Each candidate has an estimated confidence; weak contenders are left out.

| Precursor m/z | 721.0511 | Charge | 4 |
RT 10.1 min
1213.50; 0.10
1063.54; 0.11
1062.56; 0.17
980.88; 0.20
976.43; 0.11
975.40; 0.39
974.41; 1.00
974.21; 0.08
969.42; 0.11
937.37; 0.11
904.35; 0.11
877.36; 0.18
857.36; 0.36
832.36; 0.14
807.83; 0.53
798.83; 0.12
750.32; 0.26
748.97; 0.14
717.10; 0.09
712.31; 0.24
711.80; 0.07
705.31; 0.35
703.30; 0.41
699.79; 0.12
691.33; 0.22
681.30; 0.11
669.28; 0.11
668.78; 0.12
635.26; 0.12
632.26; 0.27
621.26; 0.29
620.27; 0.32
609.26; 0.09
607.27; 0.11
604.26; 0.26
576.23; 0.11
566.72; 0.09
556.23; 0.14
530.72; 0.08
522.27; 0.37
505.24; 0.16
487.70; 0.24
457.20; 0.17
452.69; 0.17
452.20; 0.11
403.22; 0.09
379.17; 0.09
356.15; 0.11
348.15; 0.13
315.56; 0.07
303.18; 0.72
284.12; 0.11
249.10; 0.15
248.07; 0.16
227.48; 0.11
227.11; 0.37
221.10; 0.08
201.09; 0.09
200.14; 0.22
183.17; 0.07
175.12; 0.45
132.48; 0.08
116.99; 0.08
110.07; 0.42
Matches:
- QHKEDPGESC[+57.0215]VDTEASHPGDSAEDQR (prob. 0.90)
Formula: C113H173N37O50S; Precursor error: -3.5 ppm; Share of listed intensity explained: 54%; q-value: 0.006; Protein match: LRR binding FLII interacting protein 1 (LRRFIP1, A0A3Q1MHP5); Location: 556-581; Species: Bos taurus; Order not shown by the fragments: Q1-E8, A15-S16, G19-D20, S21-D24
Assigned peaks: 110.07 Imm-H, 175.12 y1, 201.09 internal-EA, 248.07 internal-SC[+57.0215], 249.10 b2-NH3, 284.12 internal-PGE, 303.18 y2, 379.17 internal-SHPG, 452.20 b8-H2O²⁺, 452.69 b8-NH3²⁺, 487.70 y9²⁺, 556.23 y10²⁺, 576.23 b10-NH3²⁺, 620.27 b5-H2O, 621.26 b5-NH3, 635.26 y12²⁺, 699.79 y13²⁺, 705.31 y6, 750.32 y14²⁺, 798.83 y15-H2O²⁺, 807.83 y15²⁺, 857.36 y16²⁺, 877.36 y8, 937.37 y17²⁺, 974.41 y9, 980.88 y18²⁺

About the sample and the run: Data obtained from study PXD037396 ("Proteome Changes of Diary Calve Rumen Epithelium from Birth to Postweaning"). Material from Bos taurus was analysed. Sample conditions: strain: Holstein; material: rumen epithelium. Digestion was done with trypsin. MS2 spectra: HCD, acquired on Q Exactive HF.